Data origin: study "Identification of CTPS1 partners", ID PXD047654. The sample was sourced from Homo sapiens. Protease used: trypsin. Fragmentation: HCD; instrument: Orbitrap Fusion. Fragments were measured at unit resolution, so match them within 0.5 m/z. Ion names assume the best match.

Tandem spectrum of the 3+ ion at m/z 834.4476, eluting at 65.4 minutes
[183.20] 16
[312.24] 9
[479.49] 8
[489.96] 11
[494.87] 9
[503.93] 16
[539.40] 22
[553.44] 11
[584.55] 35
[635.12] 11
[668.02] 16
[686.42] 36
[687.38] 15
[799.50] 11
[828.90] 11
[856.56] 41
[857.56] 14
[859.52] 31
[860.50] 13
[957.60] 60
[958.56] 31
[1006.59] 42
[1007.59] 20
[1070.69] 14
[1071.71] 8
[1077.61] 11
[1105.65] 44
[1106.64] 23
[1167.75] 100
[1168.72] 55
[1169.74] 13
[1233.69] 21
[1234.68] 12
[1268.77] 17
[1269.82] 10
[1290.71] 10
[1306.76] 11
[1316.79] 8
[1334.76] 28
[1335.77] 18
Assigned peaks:
| m/z | ion |
|---|---|
| 539.40 | y5 |
| 686.42 | y6 +F |
| 799.50 | y7 +I |
| 856.56 | y8 +G |
| 957.60 | y9 +T |
| 479.49 | y9++ |
| 1070.69 | y10 +I |
| 1167.75 | y11 +P |
| 584.55 | y11++ |
| 1268.77 | y12 +T |
| 635.12 | y12++ |
| 859.52 | b8 |
| 1006.59 | b9 +F |
| 503.93 | b9++ |
| 1105.65 | b10 +V |
| 553.44 | b10++ |
| 1233.69 | b11 +Q |
| 1334.76 | b12 +T |
| 668.02 | b12++ |
| 1316.79 | b12-H2O |
| 1077.61 | a10 |
| 828.90 | precursor-H2O+++ |
| 687.38 | y6 13C |
| 857.56 | y8 13C |
| 860.50 | b8 13C |
| 958.56 | y9 13C |
| 1007.59 | b9 13C |
| 1071.71 | y10 13C |
| 1106.64 | b10 13C |
| 1168.72 | y11 13C |
| 1234.68 | b11 13C |
| 1269.82 | y12 13C |
| 1335.77 | b12 13C |
Rank 1: TSVTRQADFVQTPITGIFGGHIR, probability 0.99
Molecular formula: C111H177N33O33; Theoretical neutral mass: 2500.3187 Da; Matched intensity: 91%; Backbone bonds with an ion: 11 of 22; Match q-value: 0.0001; From protein: Ubiquitin carboxyl-terminal hydrolase 10 (USP10, Q14694); Location: 589-611; Species: Homo sapiens; Neutral mass: 2500.321 Da; Order not fixed by the main ion series: T1-D8, G19-R23